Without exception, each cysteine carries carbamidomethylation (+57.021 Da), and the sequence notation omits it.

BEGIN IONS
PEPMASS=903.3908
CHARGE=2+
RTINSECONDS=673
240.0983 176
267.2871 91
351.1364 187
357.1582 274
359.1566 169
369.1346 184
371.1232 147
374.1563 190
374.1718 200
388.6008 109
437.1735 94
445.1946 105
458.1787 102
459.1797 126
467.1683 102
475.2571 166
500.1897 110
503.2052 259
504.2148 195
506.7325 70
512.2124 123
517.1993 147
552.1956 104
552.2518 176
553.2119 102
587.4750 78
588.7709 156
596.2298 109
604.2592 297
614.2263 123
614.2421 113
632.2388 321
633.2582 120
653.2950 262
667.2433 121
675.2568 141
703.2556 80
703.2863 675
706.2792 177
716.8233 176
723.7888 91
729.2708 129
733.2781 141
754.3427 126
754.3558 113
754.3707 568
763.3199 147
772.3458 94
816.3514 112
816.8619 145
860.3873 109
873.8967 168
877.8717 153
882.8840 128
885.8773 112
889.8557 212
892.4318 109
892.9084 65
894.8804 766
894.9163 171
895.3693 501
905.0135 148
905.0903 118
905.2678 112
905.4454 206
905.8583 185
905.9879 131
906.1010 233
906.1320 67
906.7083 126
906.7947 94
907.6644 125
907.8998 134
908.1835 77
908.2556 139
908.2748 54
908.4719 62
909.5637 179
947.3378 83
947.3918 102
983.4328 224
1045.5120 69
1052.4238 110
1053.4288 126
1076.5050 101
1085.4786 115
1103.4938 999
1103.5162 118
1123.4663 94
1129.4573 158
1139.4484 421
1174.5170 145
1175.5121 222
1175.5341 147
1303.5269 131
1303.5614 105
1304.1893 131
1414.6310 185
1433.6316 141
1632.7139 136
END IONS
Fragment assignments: none
Top candidate: not identified
Observed mass: 1804.767 Da

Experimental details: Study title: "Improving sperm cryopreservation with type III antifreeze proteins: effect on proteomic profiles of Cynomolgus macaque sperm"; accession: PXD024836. Sample conditions: organism: Macaca fascicularis; material: sperm. The peptides result from digestion with trypsin. MS instrument: timsTOF Pro.